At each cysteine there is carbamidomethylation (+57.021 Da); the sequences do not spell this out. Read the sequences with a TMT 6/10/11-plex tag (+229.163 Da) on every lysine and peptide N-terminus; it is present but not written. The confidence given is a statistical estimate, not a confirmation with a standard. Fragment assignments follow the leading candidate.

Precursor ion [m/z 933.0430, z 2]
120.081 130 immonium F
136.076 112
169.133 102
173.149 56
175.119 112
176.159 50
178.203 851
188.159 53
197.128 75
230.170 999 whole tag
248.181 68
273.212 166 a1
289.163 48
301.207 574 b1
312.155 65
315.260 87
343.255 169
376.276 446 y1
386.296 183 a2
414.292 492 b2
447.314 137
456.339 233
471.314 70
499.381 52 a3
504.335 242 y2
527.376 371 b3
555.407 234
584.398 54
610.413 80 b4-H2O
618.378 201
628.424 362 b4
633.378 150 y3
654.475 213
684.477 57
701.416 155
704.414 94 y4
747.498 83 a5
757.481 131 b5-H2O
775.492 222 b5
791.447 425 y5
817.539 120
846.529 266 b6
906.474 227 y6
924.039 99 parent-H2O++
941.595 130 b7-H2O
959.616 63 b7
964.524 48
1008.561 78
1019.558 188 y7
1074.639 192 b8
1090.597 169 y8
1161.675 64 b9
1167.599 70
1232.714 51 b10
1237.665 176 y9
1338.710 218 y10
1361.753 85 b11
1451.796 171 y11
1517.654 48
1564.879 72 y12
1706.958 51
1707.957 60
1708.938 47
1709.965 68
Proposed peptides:
1) AILTFALDSAEQK (confidence 0.99)
Modified residues: only the fixed ones
Elemental formula: C79[13C]8H143N17[15N]2O25
Matched intensity: 66%
Backbone bonds with an ion: 12 of 12
Organism: Mus musculus

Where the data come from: Sample: Mus musculus. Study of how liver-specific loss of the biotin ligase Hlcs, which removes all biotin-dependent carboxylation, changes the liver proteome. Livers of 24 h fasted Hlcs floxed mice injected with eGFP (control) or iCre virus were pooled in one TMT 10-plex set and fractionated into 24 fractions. Proteolysis: trypsin. Data were collected with HCD fragmentation on Orbitrap Fusion Lumos.